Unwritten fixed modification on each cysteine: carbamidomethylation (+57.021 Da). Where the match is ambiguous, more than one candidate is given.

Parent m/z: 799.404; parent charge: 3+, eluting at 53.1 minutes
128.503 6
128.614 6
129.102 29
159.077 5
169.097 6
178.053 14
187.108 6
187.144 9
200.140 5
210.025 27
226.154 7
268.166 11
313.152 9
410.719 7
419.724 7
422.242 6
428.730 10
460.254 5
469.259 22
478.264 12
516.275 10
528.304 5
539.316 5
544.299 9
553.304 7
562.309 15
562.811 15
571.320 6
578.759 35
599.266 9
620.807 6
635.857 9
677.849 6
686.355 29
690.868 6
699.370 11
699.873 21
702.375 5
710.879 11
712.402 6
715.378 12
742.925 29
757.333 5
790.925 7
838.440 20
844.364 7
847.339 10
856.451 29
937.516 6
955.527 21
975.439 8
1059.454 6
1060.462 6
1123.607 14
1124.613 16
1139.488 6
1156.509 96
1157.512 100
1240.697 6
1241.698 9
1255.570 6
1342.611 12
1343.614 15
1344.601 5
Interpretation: GTTGKAPVGSVVSVPSQSSASSDKY [very high, 99%]
PTMs: none; Elemental formula: C101H166N28O39; Calculated mass: 2395.1867 Da; Explained intensity: 65%; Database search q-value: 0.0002; Protein: Arf-GAP domain and FG repeat-containing protein 1 (AGFG1, P52594); Position in protein: 350-374; Organism: Homo sapiens; Measured neutral mass: 2395.190 Da; Order not fixed by the main ion series: G1-T2, T3-A6, P7-V8, G9-S10, S16-Q17, S19-A20, S21-Y25
Matched peaks: y11 isotope (1157.51), y11 (1156.51), y11^2 (578.76), b10 (856.45), b11-18^2 (469.26), b11 (955.53), b10-18 (838.44), b13-17 (1124.61), b13-17^2 (562.81), b13-18^2 (562.31), y13 isotope (1343.61), b13-18 (1123.61), y13 (1342.61), b11^2 (478.26), int. APV (268.17), b10^2 (428.73), b6 (516.28), y5 (599.27), b14 isotope (1241.70), int. PSQ (313.15), b10-18^2 (419.72), y8 (844.36), y10 isotope (1060.46), y10 (1059.45), y11-17 (1139.49), b8 (712.40), b14 (1240.70), b13^2 (571.32), y12 (1255.57), int. AP (169.10), b11-18 (937.52), int. SV (187.11), int. PVGSVV (539.32), y7 (757.33), b2 (159.08), int. KA (200.14)

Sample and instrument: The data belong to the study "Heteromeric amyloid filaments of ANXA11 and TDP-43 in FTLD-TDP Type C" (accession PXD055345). The sample originates from Homo sapiens. Recorded for this sample: material: prefrontal cortex, sarkosyl-insoluble filament extract; clinical group: FTLD-TDP type C; extract: sarkosyl-insoluble, chymotrypsin digest; fraction: 3. Proteins were cut into peptides with chymotrypsin. The measurements used Q Exactive Plus as the mass spectrometer and HCD for fragmentation.